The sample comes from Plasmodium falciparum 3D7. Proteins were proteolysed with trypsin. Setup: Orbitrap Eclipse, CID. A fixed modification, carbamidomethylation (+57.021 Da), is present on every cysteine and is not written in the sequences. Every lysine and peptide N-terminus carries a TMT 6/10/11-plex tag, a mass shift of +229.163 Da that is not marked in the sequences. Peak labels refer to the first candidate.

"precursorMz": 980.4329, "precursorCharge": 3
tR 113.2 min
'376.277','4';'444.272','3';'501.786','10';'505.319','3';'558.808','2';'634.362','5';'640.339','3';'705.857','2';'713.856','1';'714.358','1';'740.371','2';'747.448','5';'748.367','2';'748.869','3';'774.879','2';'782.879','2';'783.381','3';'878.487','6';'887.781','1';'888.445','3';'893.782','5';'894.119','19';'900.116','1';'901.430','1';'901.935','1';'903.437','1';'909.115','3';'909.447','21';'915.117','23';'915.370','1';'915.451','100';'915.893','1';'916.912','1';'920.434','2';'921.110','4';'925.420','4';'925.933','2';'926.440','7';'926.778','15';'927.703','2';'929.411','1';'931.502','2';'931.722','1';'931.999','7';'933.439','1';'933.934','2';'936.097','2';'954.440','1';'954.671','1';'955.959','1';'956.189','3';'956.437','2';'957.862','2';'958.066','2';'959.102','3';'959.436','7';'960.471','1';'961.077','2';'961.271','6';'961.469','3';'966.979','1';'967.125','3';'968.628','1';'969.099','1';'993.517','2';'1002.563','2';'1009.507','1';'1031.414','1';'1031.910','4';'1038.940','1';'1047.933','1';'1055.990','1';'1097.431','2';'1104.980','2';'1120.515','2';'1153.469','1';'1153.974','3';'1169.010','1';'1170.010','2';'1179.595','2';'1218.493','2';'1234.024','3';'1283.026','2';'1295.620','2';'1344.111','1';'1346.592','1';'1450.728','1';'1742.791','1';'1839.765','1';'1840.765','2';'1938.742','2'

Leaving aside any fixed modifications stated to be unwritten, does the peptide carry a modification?
Yes. To report: oxidation on M8, phosphorylation on S9 and phosphorylation on S10.

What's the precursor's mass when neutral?
Subtract 1.00728 from the m/z and multiply the result by 3: 2938.277 Da.

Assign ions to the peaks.
ion	m/z
y1	376.277
y2	505.319
y3	634.362
y4	747.448
y5	878.487
y6	993.517
y7	1179.595
y8	1346.592
b4^2	444.272
b5	1002.563
b5^2	501.786
b6^2	558.808
b7^2	640.339
b8^2	713.856
b12^2	1031.414
b14^2	1153.469
y12-98	1839.765
b9-98^2	748.367
b13-98^2	1047.933
b15-98^2	1169.010
precursor-64^3	959.102
b8^2 isotope	714.358
b9-98^2 isotope	748.869
precursor-64^3 isotope	959.436
b14^2 isotope	1153.974
y12-98 isotope	1840.765

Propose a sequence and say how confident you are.
AKNDDNYM[Oxidation]S[Phospho]S[Phospho]WDMLEEK
Probability correct: 99%

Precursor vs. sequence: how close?
Error -0.2 ppm vs. calculated m/z 980.4331.